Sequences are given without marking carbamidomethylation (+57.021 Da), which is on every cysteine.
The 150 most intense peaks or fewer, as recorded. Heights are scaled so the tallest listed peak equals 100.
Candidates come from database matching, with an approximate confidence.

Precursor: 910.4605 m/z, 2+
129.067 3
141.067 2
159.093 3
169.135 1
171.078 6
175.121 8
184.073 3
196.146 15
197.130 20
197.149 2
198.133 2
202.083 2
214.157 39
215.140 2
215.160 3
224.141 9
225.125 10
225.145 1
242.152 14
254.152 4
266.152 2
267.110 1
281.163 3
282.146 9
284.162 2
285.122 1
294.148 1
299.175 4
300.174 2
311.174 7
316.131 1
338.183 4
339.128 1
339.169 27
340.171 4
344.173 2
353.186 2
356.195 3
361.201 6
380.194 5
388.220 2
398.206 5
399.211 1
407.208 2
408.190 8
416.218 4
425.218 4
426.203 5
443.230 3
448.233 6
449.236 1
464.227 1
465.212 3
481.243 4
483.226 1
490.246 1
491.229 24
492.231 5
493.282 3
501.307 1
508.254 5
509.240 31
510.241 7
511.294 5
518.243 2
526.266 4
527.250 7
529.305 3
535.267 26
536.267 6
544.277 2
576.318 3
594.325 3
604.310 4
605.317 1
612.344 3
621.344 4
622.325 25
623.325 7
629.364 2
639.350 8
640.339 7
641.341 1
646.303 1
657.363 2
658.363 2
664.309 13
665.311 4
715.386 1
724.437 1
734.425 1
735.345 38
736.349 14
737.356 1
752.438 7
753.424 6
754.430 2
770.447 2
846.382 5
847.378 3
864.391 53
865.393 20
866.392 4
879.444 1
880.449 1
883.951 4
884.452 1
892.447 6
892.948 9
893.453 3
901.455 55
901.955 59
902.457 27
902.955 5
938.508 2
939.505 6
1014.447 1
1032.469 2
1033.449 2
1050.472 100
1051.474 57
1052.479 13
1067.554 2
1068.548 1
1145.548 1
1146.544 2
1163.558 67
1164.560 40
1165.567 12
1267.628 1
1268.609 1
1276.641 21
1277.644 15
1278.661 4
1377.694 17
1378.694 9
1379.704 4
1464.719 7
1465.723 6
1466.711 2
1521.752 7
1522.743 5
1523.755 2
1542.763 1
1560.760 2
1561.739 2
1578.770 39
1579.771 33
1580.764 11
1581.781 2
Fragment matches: 175.121 y1 +R; 361.201 y2 +W; 448.233 y3 +S; 535.267 y4 +S; 664.309 y5 +E; 735.345 y6 +A; 864.391 y7 +E; 1050.472 y8 +W; 1163.558 y9 +L; 1276.641 y10 +L; 1377.694 y11 +T; 1464.719 y12 +S; 1521.752 y13 +G; 1578.770 y14 +G; 242.152 b2 +QL; 299.175 b3 +G; 356.195 b4 +G; 443.230 b5 +S; 544.277 b6 +T; 657.363 b7 +L; 770.447 b8 +L; 344.173 y2-NH3; 518.243 y4-NH3; 646.303 y5-H2O; 846.382 y7-H2O; 1032.469 y8-H2O; 1033.449 y8-NH3; 1145.548 y9-H2O; 1560.760 y14-H2O; 1561.739 y14-NH3; 224.141 b2-H2O; 225.125 b2-NH3; 281.163 b3-H2O; 282.146 b3-NH3; 338.183 b4-H2O; 339.169 b4-NH3; 425.218 b5-H2O; 426.203 b5-NH3; 526.266 b6-H2O; 527.250 b6-NH3; 639.350 b7-H2O; 640.339 b7-NH3; 752.438 b8-H2O; 753.424 b8-NH3; 938.508 b9-H2O; 939.505 b9-NH3; 1067.554 b10-H2O; 214.157 a2; 629.364 a7; 901.455 p-H2O++; 184.073 int(GGS-H2O); 197.130 int(TL-H2O); 202.083 int(GGS); 215.140 int(TL); 300.174 int(LW); 316.131 int(WE); 159.093 immonium W; 198.133 int(TL-H2O) M+1; 215.160 a2 M+1; 225.145 b2-H2O M+1; 340.171 b4-NH3 M+1; 449.236 y3 M+1; 536.267 y4 M+1; 641.341 b7-NH3 M+1; 665.311 y5 M+1; 736.349 y6 M+1; 737.356 y6 M+2; 754.430 b8-NH3 M+1; 847.378 y7-H2O M+1; 865.393 y7 M+1; 866.392 y7 M+2; 901.955 p-H2O++ M+1; 902.457 p-H2O++ M+2; 902.955 p-H2O++ M+3; 1051.474 y8 M+1; 1052.479 y8 M+2; 1164.560 y9 M+1; 1165.567 y9 M+2; 1277.644 y10 M+1; 1378.694 y11 M+1; 1379.704 y11 M+2; 1465.723 y12 M+1; 1522.743 y13 M+1; 1523.755 y13 M+2; 1579.771 y14 M+1; 1580.764 y14 M+2; 1581.781 y14 M+3
Leading candidate: QLGGSTLLWEAESSWR 0.99
Modified residues: none | Chemical formula: C81H122N22O26 | Precursor error: +9.0 ppm | Matched intensity: 80% | Taxon: Homo sapiens | Neutral mass: 1818.906 Da

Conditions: Species of origin: Homo sapiens. Digestion protease: trypsin. The spectra were recorded with HCD fragmentation.